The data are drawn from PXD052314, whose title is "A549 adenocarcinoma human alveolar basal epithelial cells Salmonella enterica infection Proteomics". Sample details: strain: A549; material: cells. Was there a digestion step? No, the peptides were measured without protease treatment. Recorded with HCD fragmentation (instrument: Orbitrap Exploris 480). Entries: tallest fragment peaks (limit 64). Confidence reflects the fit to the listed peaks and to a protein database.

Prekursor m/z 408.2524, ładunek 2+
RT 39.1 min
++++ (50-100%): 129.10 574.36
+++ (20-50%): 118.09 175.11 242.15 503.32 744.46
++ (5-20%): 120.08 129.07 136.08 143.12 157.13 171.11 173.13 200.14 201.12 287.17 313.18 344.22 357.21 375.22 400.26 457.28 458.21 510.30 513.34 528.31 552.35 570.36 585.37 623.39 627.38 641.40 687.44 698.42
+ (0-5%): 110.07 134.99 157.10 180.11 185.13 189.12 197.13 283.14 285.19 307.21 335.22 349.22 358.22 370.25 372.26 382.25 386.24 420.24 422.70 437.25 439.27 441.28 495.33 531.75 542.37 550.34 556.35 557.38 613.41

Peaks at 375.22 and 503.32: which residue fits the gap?
They sit 128.10 apart, and that matches lysine (K) (residue mass 128.09).

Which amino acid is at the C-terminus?
Valine, written V.

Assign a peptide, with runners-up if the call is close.
AGLAKSIGV (confidence 99%)

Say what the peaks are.
y1: 118.09
b2: 129.07
internal GL-CO: 143.12
y2-H2O: 157.10
internal LA-CO: 157.13
internal GL: 171.11
internal SI-CO: 173.13
y2: 175.11
internal LA: 185.13
internal AK: 200.14
internal SI: 201.12
b3: 242.15
a4: 285.19
internal AKS: 287.17
b4: 313.18
y7^2+: 344.22
y4-H2O: 357.21
internal GLAK: 370.25
y4: 375.22
internal KSIG: 386.24
internal LAKS: 400.26
b5: 441.28
y5: 503.32
b6-H2O: 510.30
b6: 528.31
y6-H2O: 556.35
y6: 574.36
a7: 613.41
b7-H2O: 623.39
b7: 641.40
y7: 687.44
b8: 698.42
y8: 744.46

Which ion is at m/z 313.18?
m/z 313.18 = b4; the first 4 residues (AGLA), charge 1+.